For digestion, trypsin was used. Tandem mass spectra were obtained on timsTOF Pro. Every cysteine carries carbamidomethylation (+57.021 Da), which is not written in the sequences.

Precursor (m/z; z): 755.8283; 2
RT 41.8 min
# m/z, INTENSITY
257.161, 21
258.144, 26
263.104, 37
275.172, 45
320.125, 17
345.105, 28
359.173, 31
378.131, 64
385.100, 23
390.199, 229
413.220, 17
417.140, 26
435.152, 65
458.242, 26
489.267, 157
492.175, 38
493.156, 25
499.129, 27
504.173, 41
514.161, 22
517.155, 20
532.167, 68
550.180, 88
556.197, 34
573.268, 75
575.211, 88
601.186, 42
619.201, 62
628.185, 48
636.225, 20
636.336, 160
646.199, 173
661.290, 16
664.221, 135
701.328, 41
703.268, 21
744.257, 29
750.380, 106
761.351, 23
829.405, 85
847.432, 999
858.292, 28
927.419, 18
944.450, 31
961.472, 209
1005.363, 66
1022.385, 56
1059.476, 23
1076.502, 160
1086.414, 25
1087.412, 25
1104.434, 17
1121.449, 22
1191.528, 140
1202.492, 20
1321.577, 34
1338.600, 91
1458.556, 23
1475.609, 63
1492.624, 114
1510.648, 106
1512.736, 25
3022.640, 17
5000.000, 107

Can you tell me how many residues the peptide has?
Residue count: 13.

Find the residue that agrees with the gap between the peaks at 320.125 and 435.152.
gap=115.027; residue=aspartate (D); residue mass=115.027

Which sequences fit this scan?
GDFDDNPNFVDQK
Reliability: confident, 99%

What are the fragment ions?
275.172  y2 +QK
390.199  y3 +D
489.267  y4 +V
636.336  y5 +F
750.380  y6 +N
847.432  y7 +P
961.472  y8 +N
1076.502  y9 +D
1191.528  y10 +D
1338.600  y11 +F
320.125  b3 +GDF
435.152  b4 +D
550.180  b5 +D
664.221  b6 +N
1022.385  b9 +PNF
1121.449  b10 +V
257.161  y2-H2O
258.144  y2-NH3
944.450  y8-NH3
1059.476  y9-NH3
1321.577  y11-NH3
661.290  y11-NH3^2
417.140  b4-H2O
532.167  b5-H2O
858.292  b8-NH3
1005.363  b9-NH3
1104.434  b10-NH3
636.225  a6
1510.648  p
263.104  int. DF
345.105  int. DDN
359.173  int. PNF
378.131  int. DFD
458.242  int. PNFV
492.175  int. FDDN
493.156  int. DFDD
573.268  int. PNFVD
701.328  int. PNFVDQ

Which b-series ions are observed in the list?
b3, b4, b5, b6, b9 and b10.

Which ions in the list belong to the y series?
y2, y3, y4, y5, y6, y7, y8, y9, y10 and y11.